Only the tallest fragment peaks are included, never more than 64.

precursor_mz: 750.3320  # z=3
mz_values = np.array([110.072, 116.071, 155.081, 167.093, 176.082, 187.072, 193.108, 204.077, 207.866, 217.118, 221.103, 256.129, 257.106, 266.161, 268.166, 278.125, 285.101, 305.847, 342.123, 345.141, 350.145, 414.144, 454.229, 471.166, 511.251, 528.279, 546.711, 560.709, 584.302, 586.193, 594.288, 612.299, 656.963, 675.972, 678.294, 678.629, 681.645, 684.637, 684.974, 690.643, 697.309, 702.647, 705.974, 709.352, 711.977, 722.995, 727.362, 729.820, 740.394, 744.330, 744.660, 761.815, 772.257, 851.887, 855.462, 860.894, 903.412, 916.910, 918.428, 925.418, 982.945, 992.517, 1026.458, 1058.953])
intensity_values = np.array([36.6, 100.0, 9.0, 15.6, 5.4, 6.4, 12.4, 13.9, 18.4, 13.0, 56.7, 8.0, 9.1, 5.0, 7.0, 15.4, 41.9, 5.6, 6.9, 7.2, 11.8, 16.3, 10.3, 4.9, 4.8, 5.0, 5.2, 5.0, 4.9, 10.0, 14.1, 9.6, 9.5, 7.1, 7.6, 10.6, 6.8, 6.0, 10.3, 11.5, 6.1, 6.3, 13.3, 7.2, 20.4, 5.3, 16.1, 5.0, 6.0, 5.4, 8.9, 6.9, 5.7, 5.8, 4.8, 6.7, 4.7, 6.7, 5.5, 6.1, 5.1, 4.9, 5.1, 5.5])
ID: M(ox)HEGDEGPGH(cam)HHKPGLGEGTP
Probability: 40%
Also possible: M(ox)HEGDE(cam)GPGHHHKPGLGEGTP 10%; M(ox)HEGDEGPGHH(cam)HKPGLGEGTP 10%; MH(ox)EGDEGPGH(cam)HHKPGLGEGTP 10%; something unlisted 30%
Positional isomers that this scan does not fully resolve.
Measured neutral mass: 2247.974 Da
Annotated peaks, taking the likeliest candidate:
| m/z | ion |
|---|---|
| 116.071 | y1 |
| 217.118 | y2 |
| 727.362 | y8 |
| 855.462 | y9 |
| 992.517 | y10 |
| 918.428 | y18(2+) |
| 982.945 | y19(2+) |
| 285.101 | b2 |
| 414.144 | b3 |
| 471.166 | b4 |
| 586.193 | b5 |
| 772.257 | b7 |
| 560.709 | b10(2+) |
| 761.815 | b13(2+) |
| 256.129 | y3-H2O |
| 612.299 | y7-H2O |
| 709.352 | y8-H2O |
| 221.103 | b2-CH4SO |
| 350.145 | b3-CH4SO |
| 1058.953 | b20-NH3(2+) |
| 257.106 | a2 |
| 744.330 | prec-H2O(3+) |
| 744.660 | prec-NH3(3+) |
| 155.081 | int GP |
| 187.072 | int EG |
| 266.161 | int HK |
| 268.166 | int PGL |
| 345.141 | int GEGT |
| 454.229 | int PGLGE |
| 511.251 | int PGLGEG |
| 110.072 | imm(H) |

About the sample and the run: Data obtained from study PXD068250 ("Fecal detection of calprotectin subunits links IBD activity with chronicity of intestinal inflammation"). Sample: Homo sapiens. Digested with trypsin. The instrument was Orbitrap Eclipse, and the fragmentation method was HCD.